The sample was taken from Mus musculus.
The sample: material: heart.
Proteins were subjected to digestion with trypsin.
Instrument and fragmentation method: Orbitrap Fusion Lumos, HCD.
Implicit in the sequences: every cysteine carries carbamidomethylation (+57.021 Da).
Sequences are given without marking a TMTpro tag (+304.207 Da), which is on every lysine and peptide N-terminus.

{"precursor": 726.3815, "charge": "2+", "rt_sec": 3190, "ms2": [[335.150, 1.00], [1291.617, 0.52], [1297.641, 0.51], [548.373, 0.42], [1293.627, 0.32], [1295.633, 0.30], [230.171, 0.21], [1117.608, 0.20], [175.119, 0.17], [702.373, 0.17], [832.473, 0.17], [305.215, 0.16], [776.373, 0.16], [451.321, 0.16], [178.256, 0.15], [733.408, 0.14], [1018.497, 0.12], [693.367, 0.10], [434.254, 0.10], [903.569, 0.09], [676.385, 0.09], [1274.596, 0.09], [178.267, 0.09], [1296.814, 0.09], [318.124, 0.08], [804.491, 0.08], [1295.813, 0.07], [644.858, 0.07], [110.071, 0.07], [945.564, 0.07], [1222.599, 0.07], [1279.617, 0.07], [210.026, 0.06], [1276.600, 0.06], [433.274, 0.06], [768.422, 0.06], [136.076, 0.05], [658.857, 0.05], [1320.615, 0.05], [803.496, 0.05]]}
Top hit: ELEGVLGDCR
Chance of being right: 99%
Theoretical neutral mass: 1450.7411 Da
Mass error: +5.1 ppm
Intensity explained: 38%
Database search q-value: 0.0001
Source protein: Arsenite methyltransferase (As3mt, Q91WU5)
Observed mass: 1450.748 Da
Peak assignments: y1 at 175.12, intact tag at 305.22, y2-NH3 at 318.12, y2 at 335.15, b1 at 434.25, b3 at 676.39, b4 at 733.41, y7 at 776.37, b5 at 832.47, b6 at 945.56, y9 at 1018.50, b8 at 1117.61